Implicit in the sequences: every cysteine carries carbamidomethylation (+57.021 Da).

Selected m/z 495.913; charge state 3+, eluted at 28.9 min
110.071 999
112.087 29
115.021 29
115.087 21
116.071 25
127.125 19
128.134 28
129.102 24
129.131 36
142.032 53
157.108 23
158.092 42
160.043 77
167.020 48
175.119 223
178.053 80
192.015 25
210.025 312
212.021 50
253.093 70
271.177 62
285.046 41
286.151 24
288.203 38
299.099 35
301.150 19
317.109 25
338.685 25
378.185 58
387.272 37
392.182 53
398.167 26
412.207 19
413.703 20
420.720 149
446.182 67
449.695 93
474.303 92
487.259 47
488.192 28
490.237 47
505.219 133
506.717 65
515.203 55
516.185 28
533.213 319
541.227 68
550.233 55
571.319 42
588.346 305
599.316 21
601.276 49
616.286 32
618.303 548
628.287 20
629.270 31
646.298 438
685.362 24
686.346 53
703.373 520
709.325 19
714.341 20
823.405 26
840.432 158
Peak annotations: 110.071 -> imm(H); 618.303 -> a5+; 703.373 -> y6+; 646.298 -> b5+; 533.213 -> b4+; 588.346 -> y5+; 175.119 -> y1+; 840.432 -> y7+; 420.720 -> y7++; 505.219 -> a4+; 449.695 -> b7++; 474.303 -> y4+; 253.093 -> int(HD); 541.227 -> b9-H2O++; 446.182 -> b3+; 506.717 -> b8++; 271.177 -> y2-NH3+; 515.203 -> b4-H2O+; 550.233 -> b9++; 392.182 -> b6++; 686.346 -> y6-NH3+; 490.237 -> precursor-NH3+++; 158.092 -> y1-NH3+; 571.319 -> y5-NH3+; 288.203 -> y2+; 387.272 -> y3+; 299.099 -> int(DNS-H2O); 629.270 -> b5-NH3+; 112.087 -> imm(R-NH3); 516.185 -> b4-NH3+; 823.405 -> y7-NH3+; 317.109 -> int(DNS); 286.151 -> b2+; 685.362 -> y6-H2O+; 157.108 -> y1-H2O+; 628.287 -> b5-H2O+; 301.150 -> int(NSV); 412.207 -> y7-NH3++
Peptide matches:
#1 RECSIHDNSVLR (0.99)
Modified residues: only the fixed ones | Molecular formula: C59H100N22O21S | Explained intensity: 81% | Cleavages seen: 10 of 11 | Source protein: Formin-like protein 3 (Fmnl3, Q6ZPF4) | Measured neutral mass: 1484.717 Da | Stretches of unproven order: R1-E2

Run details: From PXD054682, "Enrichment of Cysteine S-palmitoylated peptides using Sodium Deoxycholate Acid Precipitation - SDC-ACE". The study covers Acyrthosiphon pisum and Mus musculus. Experimental condition: material: tissue membrane protein fraction (pooled TMT mix of six tissues); tmt channels: kidney, heart, brain, liver, brown adipose tissue, white adipose tissue (2 replicates each), tissue mixture; extract: SDC-ACE enriched de-palmitoylated peptides; method: TMTpro labelling, high pH RP fractionation, Orbitrap Exploris 480, HCD; fraction: high pH fraction 01. Protease for the digest: trypsin. Ions fragmented via HCD.